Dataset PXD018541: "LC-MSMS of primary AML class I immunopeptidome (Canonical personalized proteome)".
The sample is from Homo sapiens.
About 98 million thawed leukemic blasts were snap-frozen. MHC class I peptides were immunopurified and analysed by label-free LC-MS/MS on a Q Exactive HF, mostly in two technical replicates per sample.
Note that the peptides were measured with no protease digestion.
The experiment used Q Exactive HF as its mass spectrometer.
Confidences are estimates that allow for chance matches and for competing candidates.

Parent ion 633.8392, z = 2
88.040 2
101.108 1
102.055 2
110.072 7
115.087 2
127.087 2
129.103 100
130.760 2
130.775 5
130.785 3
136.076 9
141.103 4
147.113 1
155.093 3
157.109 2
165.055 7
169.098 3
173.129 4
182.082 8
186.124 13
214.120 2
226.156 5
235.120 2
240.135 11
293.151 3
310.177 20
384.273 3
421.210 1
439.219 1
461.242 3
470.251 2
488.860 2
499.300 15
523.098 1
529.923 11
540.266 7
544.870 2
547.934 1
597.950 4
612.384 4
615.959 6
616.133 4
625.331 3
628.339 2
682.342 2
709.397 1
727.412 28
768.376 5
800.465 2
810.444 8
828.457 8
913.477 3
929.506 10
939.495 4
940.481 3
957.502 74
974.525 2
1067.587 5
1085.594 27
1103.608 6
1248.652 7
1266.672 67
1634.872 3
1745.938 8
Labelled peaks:
* 88.040 = immonium D
* 101.108 = immonium K
* 102.055 = immonium E
* 136.076 = immonium Y
* 182.082 = y1+
* 293.151 = y2-NH3+
* 310.177 = y2+
* 384.273 = b3+
* 421.210 = y3-H2O+
* 439.219 = y3+
* 470.251 = b8-H2O++
* 499.300 = b4+
* 540.266 = y4+
* 612.384 = b5+
* 625.331 = p-NH3++
* 709.397 = b6-H2O+
* 727.412 = b6+
* 768.376 = y6+
* 800.465 = a7+
* 810.444 = b7-H2O+
* 828.457 = b7+
* 929.506 = a8+
* 939.495 = b8-H2O+
* 940.481 = b8-NH3+
* 957.502 = b8+
* 1067.587 = b9-H2O+
* 1085.594 = b9+
* 1266.672 = p+
Putative peptide: RVKDLDTEKY
Match probability: 0.99
Formula: C55H91N15O19
Calculated monoisotopic mass: 1265.6616 Da
Precursor error: +1.8 ppm
Matched intensity: 57%
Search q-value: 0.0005
Protein: Plexin-D1 (PLXND1, Q9Y4D7)
Location: 1664-1673
Species: Homo sapiens
Neutral mass: 1265.664 Da
Stretches of unproven order: R1-K3